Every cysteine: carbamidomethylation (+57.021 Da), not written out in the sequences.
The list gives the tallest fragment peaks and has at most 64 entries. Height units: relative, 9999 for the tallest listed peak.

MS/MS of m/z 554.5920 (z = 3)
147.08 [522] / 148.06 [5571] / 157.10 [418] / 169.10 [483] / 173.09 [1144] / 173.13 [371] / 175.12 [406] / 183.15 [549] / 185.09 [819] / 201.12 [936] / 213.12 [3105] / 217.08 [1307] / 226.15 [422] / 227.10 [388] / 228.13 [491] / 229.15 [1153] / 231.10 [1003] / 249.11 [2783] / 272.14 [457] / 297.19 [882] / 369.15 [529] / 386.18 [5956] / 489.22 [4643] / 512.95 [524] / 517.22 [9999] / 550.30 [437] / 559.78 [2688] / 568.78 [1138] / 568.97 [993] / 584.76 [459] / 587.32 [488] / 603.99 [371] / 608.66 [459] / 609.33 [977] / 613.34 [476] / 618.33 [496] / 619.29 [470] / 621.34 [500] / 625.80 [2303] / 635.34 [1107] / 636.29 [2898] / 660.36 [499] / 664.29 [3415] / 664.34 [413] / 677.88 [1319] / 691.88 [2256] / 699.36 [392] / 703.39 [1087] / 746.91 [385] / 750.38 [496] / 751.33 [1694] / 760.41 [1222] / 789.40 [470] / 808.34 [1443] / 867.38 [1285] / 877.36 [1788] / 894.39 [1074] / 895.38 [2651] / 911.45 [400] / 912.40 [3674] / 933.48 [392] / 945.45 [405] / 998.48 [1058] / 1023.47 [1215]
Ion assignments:
y1 +E: 148.06
y2 +T: 249.11
y8: 911.45
y9 +S: 998.48
b2 +RD: 272.14
b3 +N: 386.18
b4 +M: 517.22
b5 +F: 664.29
b6 +S: 751.33
b7 +G: 808.34
b8 +S: 895.38
b9 +K: 1023.47
b10^2 +I: 568.78
b11^2 +N: 625.80
y2-H2O: 231.10
b3-NH3: 369.15
b8-H2O: 877.36
b10-H2O^2: 559.78
a4: 489.22
a5: 636.29
a8: 867.38
internal IN: 228.13
Best candidate: RDNMFSGSKINYTE, 99%
Modified residues: none
Backbone bonds with an ion: 12 of 13
Neutral mass: 1660.754 Da

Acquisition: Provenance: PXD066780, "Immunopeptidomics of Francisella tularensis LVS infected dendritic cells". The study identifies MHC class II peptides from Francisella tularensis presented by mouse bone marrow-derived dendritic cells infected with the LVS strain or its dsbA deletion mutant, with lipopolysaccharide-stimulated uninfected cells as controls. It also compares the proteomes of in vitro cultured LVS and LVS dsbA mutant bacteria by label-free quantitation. MHC-II (I-Ab) complexes were immunoprecipitated with Y-3P antibody, acid-eluted and cleaned by SCX and C18 solid-phase extraction. Bacterial pellets were lysed in SDC and digested with Lys-C/trypsin. Nano-LC C18 reversed phase with positive-mode HCD DDA on a Q Exactive. The peptides under study were measured in the absence of a protease digestion step. MS instrument: Q Exactive.